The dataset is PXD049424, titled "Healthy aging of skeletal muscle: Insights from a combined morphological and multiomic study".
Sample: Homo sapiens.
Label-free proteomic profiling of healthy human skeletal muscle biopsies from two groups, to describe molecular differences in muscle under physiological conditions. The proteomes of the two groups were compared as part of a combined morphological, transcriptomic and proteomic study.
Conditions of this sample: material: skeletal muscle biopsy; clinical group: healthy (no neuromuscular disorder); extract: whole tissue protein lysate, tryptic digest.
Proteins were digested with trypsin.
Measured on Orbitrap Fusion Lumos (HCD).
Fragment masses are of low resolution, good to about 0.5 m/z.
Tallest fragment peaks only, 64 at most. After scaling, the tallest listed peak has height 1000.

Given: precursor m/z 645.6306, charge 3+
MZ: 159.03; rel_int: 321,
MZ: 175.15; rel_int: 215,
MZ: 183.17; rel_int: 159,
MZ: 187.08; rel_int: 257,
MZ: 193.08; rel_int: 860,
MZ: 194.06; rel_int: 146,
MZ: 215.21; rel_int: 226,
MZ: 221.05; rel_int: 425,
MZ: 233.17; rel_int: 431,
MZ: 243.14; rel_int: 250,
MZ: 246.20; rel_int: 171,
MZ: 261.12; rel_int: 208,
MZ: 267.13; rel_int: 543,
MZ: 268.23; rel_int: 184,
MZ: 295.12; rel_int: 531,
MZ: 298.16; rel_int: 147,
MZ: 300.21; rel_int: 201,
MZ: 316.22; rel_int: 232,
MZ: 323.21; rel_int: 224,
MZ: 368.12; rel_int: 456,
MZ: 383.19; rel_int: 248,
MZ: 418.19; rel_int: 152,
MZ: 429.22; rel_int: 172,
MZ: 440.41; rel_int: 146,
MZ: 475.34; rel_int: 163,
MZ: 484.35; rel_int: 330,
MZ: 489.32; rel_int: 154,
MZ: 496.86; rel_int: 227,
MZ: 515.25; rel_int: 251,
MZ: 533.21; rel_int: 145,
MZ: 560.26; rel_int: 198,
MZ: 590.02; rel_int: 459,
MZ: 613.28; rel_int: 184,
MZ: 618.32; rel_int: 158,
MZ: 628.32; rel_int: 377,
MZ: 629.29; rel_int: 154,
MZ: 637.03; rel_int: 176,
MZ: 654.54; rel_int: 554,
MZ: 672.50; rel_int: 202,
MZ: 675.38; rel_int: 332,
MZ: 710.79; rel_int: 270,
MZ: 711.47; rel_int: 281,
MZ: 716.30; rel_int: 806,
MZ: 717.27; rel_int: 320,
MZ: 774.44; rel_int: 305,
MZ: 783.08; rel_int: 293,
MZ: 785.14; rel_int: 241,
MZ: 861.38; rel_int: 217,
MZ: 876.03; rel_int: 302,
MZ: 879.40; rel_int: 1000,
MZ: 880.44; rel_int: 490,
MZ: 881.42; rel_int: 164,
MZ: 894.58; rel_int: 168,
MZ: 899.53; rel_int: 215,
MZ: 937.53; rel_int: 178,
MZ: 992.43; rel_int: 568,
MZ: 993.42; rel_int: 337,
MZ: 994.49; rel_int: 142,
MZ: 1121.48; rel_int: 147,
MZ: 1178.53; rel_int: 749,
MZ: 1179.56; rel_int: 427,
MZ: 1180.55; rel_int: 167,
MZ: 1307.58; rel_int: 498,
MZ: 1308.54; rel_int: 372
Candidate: GYFFIEGELYCETHAR
Conf.: 99%
Precursor mass error: +1.6 ppm
Intensity explained: 57%
Cleavages seen: 14 of 15
Protein: PDZ and LIM domain protein 3 (PDLIM3, Q53GG5)
Protein's organism: Homo sapiens
Residues whose order the peaks leave open: G1-Y2
Fragment annotation: 879.40 y7 | 193.08 a2 | 716.30 y6 | 1178.53 y10 | 992.43 y8 | 654.54 y11(2+) | 1307.58 y11 | 880.44 y7 M+1 | 590.02 y10(2+) | 368.12 b3 | 1179.56 y10 M+1 | 221.05 b2 | 628.32 b5 | 1308.54 y11 M+1 | 993.42 y8 M+1 | 484.35 y4 | 717.27 y6 M+1 | 710.79 y12(2+) | 515.25 b4 | 383.19 y3 | 496.86 y8(2+) | 861.38 y7-H2O | 175.15 y1 | 613.28 y5 | 246.20 y2 | 629.29 b5 M+1 | 1121.48 y9 | 440.41 y7(2+)